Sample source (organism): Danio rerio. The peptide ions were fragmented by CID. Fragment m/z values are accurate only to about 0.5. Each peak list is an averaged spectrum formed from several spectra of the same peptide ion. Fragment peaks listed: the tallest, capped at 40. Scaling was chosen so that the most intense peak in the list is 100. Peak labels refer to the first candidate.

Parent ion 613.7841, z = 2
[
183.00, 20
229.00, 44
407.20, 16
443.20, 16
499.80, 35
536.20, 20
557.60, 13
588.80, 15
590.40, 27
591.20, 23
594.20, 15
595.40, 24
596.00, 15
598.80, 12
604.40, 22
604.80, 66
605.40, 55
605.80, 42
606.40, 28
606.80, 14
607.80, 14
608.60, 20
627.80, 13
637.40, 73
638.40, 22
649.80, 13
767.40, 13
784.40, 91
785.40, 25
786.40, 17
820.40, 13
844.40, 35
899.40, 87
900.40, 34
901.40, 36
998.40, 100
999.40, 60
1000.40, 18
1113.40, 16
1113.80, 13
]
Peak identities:
  407.20 y3
  536.20 y4
  637.40 y5
  784.40 y6
  899.40 y7
  998.40 y8
  499.80 y8^2+
  1113.40 y9
  557.60 y9^2+
  229.00 b2
  443.20 b4
  590.40 b5
  820.40 b7
  767.40 y6-NH3
  604.80 precursor-H2O^2+
  638.40 y5 M+1
  785.40 y6 M+1
  900.40 y7 M+1
  999.40 y8 M+1
Putative peptide: LDVDFTEMEK
Posterior probability: 99%
Mods: none | Molecular formula: C53H83N11O20S | Calculated monoisotopic mass: 1225.5537 Da | Cleavages seen: 7 of 9